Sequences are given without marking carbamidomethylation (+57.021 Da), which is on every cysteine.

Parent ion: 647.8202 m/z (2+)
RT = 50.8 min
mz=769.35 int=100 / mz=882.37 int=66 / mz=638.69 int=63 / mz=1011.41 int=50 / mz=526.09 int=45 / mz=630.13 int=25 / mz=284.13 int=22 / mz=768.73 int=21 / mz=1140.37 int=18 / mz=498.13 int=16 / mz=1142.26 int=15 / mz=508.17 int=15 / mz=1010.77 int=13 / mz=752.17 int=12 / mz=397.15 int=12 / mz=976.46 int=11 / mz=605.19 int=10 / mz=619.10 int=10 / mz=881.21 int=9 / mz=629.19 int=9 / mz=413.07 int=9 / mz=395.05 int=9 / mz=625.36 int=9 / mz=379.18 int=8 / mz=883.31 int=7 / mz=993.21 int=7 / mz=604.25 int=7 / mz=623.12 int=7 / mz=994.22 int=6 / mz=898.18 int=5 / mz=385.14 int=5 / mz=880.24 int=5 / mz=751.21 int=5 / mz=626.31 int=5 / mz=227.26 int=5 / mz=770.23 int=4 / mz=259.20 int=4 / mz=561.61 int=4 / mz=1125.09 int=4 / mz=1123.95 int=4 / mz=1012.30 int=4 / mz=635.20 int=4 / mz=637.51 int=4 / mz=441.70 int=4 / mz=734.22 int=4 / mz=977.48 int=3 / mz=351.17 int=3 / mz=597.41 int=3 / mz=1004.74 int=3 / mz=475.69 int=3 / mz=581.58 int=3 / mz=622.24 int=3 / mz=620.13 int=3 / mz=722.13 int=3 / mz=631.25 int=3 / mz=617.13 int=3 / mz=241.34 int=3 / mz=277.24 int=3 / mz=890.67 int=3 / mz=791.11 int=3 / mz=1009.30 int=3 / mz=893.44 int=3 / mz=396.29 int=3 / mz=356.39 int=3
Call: GPEEINEELMK[+6.0201], probability 99%
Molecular formula: C48[13C]6H89N13O21S; Mass error: +3.1 ppm; Bonds covered: 7 of 10; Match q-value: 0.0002; Organism: Mus musculus; Measured neutral mass: 1293.626 Da
What each peak is: 397.15 = y3 +LMK[+6.0201] | 769.35 = y6 +NEE | 882.37 = y7 +I | 441.70 = y7++ | 1011.41 = y8 +E | 1140.37 = y9 +E | 619.10 = y10++ +P | 413.07 = b4 | 898.18 = b8 | 1142.26 = b10 +LM | 379.18 = y3-H2O | 395.05 = b4-H2O | 622.24 = b6-H2O | 623.12 = b6-NH3 | 880.24 = b8-H2O | 881.21 = b8-NH3 | 498.13 = a5 | 284.13 = y2 or b3 | 508.17 = b5-H2O or y4-H2O | 526.09 = y4 or b5 | 752.17 = b7-NH3 or y6-NH3 | 638.69 = precursor-H2O++ | 770.23 = y6 isotope | 883.31 = y7 isotope | 1012.30 = y8 isotope

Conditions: Taxon: Mus musculus. TtT/GF cells SILAC-labelled (light Arg/Lys vs 13C6 Arg/Lys); vehicle (light) mixed with TGFβ or SB431542 (heavy) samples; proteins fractionated into about 24 fractions; LC-MS/MS on LTQ Orbitrap. Recorded for this sample: strain: TtT/GF; material: cultured cells; silac mix: vehicle (light) and TGFβ (heavy); fraction: fraction 2. Digested with trypsin. The experiment used LTQ Orbitrap as its mass spectrometer. Fragments were measured at unit resolution, so match them within 0.5 m/z.